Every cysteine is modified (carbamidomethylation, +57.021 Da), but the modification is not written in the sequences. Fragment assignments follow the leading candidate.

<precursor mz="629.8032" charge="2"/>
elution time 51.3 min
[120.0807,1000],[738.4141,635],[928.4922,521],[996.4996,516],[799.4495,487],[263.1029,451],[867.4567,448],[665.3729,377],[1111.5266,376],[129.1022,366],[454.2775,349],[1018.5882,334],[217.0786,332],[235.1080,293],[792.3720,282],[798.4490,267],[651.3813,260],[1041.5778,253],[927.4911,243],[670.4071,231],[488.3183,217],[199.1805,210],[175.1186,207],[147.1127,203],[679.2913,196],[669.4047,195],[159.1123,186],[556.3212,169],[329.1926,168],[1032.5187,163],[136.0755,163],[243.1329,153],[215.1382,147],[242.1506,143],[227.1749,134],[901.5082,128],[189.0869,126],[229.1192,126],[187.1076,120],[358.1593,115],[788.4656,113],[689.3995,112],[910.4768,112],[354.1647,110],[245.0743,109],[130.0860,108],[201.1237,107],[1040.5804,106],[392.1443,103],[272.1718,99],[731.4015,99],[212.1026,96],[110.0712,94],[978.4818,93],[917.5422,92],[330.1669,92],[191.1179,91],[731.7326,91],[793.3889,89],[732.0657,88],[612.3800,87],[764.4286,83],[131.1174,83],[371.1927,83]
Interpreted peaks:
imm. F 120.0807
imm. Y 136.0755
y1+ 175.1186
a2+ 235.1080
b2+ 263.1029
b3+ 392.1443
y4+ 488.3183
y5+ 651.3813
y6+ 738.4141
y7+ 867.4567
y8-H2O+ 978.4818
y8+ 996.4996
y9+ 1111.5266
Best match: FDEESYSLLR
Conf.: 99%
Could also be: nothing close
Formula: C56H83N13O20 | Theoretical neutral mass: 1257.5877 Da | Explained intensity: 35% | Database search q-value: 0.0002 | Source protein: Translocon-associated protein subunit delta (Ssr4, Q62186) | Residues: 106-115 | Protein's organism: Mus musculus | Specificity: one end was not made by the enzyme

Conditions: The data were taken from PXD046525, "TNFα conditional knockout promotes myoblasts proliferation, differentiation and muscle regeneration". Species sampled: Mus musculus. The sample: material: primary myoblasts; genotype: floxed control (Tnf flox); time: 2 days differentiation; extract: cytoplasmic protein fraction. The proteins underwent trypsin digestion. How were the spectra acquired? On Orbitrap Exploris 480, using HCD.